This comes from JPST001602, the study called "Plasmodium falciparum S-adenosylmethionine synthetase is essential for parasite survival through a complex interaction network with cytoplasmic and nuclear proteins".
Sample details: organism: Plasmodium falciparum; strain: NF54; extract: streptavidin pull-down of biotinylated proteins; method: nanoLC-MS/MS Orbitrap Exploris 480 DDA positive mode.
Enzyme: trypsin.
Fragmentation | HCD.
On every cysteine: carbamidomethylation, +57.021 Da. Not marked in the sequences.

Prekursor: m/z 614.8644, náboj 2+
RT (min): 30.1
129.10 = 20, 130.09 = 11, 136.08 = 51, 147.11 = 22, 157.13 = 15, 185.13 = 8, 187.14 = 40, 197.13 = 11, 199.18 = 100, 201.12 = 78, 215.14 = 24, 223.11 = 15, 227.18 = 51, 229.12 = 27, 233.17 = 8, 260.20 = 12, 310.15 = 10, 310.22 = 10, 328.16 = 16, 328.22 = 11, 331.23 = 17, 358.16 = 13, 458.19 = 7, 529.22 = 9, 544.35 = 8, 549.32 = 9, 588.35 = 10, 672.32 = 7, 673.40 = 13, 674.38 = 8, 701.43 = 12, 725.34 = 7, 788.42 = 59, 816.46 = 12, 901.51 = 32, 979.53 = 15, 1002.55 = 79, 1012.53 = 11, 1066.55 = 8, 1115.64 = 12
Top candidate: ILTIDENVAIK (almost certain)
Mods: none; Precursor error: +5.5 ppm; Explained intensity: 78%; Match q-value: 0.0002; Observed mass: 1227.714 Da; Specificity: one end was not made by the enzyme
Peak annotations: y1-H2O = 129.10, y1-NH3 = 130.09, y1 = 147.11, internal AI-CO = 157.13, internal AI = 185.13, internal LT-CO = 187.14, internal LT-H2O = 197.13, a2 = 199.18, internal ID-CO = 201.12, internal LT = 215.14, b2 = 227.18, internal ID = 229.12, y2 = 260.20, b3-H2O = 310.22, b3 = 328.22, y3 = 331.23, internal IDE = 358.16, internal DENV = 458.19, y5 = 544.35, y10-H2O++ = 549.32, y6 = 673.40, y7 = 788.42, y8 = 901.51, y9 = 1002.55, y10 = 1115.64